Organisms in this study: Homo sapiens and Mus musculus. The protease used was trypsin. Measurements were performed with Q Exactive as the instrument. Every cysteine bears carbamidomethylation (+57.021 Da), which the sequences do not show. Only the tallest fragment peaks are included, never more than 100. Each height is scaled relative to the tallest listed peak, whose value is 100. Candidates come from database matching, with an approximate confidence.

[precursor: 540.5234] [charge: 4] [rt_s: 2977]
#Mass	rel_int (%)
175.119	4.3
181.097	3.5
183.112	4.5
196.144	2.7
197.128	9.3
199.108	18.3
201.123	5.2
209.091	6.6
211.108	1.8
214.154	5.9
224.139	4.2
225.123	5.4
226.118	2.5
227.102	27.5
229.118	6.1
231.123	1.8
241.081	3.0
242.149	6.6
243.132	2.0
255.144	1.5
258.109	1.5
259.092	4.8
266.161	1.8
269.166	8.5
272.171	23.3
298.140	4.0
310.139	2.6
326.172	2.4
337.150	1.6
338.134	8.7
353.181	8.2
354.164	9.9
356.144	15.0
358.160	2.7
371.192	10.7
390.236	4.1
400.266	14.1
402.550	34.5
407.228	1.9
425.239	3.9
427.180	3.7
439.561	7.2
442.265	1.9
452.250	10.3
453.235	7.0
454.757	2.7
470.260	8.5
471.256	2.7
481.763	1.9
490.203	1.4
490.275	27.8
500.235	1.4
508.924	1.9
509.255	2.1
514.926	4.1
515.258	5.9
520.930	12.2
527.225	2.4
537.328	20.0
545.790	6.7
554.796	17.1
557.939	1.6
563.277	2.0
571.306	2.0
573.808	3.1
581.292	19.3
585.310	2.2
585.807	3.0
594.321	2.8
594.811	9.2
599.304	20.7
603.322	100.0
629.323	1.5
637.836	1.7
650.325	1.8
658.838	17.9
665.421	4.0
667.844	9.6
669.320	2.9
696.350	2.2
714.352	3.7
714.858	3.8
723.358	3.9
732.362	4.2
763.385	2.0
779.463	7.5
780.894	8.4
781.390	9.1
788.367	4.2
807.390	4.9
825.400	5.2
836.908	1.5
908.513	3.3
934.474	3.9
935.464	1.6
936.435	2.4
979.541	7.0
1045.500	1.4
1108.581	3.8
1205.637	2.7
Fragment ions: 603.322 (y10^2), 402.550 (y10^3), 490.275 (y8^2), 227.102 (int(EP)), 272.171 (y2), 599.304 (b5), 537.328 (y4), 581.292 (b5-18), 199.108 (int(EP-28)), 658.838 (y11-18^2), 554.796 (y9^2), 356.144 (int(EPE)), 400.266 (y3), 520.930 (y13^3), 371.192 (b3), 452.250 (b4-18), 354.164 (b3-17), 667.844 (y11^2), 594.811 (y10-17^2), 781.390 (y13^2 isotope), 338.134 (int(EPE-18)), 470.260 (b4), 269.166 (y4^2), 780.894 (y13^2), 353.181 (b3-18), 779.463 (y6), 453.235 (b4-17), 979.541 (y8), 545.790 (y9-18^2), 242.149 (b2), 209.091 (int(EP-18)), 229.118 (int(EV)), 214.154 (a2), 225.123 (b2-17), 825.400 (b7), 201.123 (int(EV-28)), 807.390 (b7-18), 259.092 (int(EE)), 175.119 (y1), 224.139 (b2-18), 732.362 (y12^2), 390.236 (y6^2), 298.140 (int(PEA)), 665.421 (y5), 723.358 (y12-18^2), 1108.581 (y9), 427.180 (int(EPEA)), 908.513 (y7), 241.081 (int(EE-18)), 669.320 (int(PEAENK)), 594.321 (y10-18^2), 1205.637 (y10), 358.160 (int(EVE)), 454.757 (y7^2), 326.172 (int(VEP)), 936.435 (b8-18), 696.350 (b6), 571.306 (a5), 243.132 (int(LE)), 442.265 (a4), 481.763 (y8-17^2), 211.108 (int(EV-18)), 266.161 (int(KH)), 255.144 (y2-17)
Call: QLEVEPEEPEAENKHKPR (confidence 0.99)
Mods: none
Chemical formula: C92H147N27O33
Theoretical neutral mass: 2158.0655 Da
Precursor mass error: -0.4 ppm
Share of listed intensity explained: 86%
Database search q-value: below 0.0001
Protein: Lon protease homolog, mitochondrial (LONP1, P36776)
Location: 219-236
Precursor neutral mass: 2158.064 Da
Order not fixed by the main ion series: Q1-L2